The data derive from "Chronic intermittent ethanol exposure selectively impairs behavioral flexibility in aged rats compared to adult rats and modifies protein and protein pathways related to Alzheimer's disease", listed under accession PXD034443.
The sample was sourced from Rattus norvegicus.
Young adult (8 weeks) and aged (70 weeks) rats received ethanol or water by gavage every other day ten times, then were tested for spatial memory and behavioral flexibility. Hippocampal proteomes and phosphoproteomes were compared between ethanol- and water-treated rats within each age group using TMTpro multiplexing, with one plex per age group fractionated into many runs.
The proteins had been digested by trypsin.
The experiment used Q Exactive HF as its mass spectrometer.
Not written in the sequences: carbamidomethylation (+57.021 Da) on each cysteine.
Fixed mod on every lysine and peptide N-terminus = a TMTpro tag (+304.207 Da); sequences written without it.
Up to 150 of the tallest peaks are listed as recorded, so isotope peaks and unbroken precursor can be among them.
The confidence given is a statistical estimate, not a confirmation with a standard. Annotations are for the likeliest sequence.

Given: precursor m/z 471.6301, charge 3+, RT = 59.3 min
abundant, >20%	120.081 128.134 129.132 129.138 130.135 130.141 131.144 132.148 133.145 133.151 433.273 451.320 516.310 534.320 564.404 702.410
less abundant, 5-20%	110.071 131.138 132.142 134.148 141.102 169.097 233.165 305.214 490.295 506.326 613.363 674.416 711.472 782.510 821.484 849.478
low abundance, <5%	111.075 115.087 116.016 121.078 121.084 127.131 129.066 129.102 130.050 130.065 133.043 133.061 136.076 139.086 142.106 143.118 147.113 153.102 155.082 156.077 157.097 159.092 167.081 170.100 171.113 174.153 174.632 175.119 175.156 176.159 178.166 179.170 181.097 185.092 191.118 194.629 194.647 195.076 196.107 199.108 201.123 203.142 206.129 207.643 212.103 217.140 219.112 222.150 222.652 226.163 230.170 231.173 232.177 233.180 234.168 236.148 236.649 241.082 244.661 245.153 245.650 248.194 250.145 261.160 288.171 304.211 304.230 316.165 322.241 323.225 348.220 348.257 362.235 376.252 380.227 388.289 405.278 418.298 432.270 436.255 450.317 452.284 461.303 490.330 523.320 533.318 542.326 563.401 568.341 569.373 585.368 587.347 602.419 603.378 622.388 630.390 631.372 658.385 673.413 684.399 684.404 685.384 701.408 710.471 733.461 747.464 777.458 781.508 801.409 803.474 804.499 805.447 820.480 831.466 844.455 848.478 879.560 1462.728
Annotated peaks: 451.320: y1; 226.163: y1^2; 564.404: y2; 711.472: y3; 782.510: y4; 879.560: y5; 433.273: b1; 534.320: b2; 631.372: b3; 702.410: b4; 849.478: b5; 516.310: b2-H2O; 613.363: b3-H2O; 684.399: b4-H2O; 685.384: b4-NH3; 831.466: b5-H2O; 405.278: a1; 506.326: a2; 603.378: a3; 674.416: a4; 821.484: a5; 141.102: int PA-CO; 169.097: int PA; 171.113: int TP-CO; 181.097: int TP-H2O; 191.118: int AF-CO; 199.108: int TP; 219.112: int AF; 233.165: int FL-CO; 261.160: int FL; 316.165: int PAF; 120.081: Imm-F; 305.214: cleaved tag; 127.131: reporter ion; 128.134: reporter ion; 129.132: reporter ion; 129.138: reporter ion; 130.135: reporter ion; 130.141: reporter ion; 131.138: reporter ion; 131.144: reporter ion; 132.142: reporter ion; 132.148: reporter ion; 133.145: reporter ion; 133.151: reporter ion; 134.148: reporter ion; 121.084: Imm-F+i; 142.106: int PA-CO+i; 170.100: int PA+i; 234.168: int FL-CO+i
Leading candidate: QTPAFLK
Certainty: 0.99
Formula: C54[13C]14H111N11[15N]4O16
Theoretical neutral mass: 1411.8684 Da
Precursor mass error: +0.0 ppm
Share of listed intensity explained: 88%
Bonds covered: 6 of 6
Protein match: NACHT and WD repeat domain containing 2 (Nwd2, A0A0G2JZT1)
Species: Rattus norvegicus
Measured neutral mass: 1411.868 Da
Order not shown by the fragments: none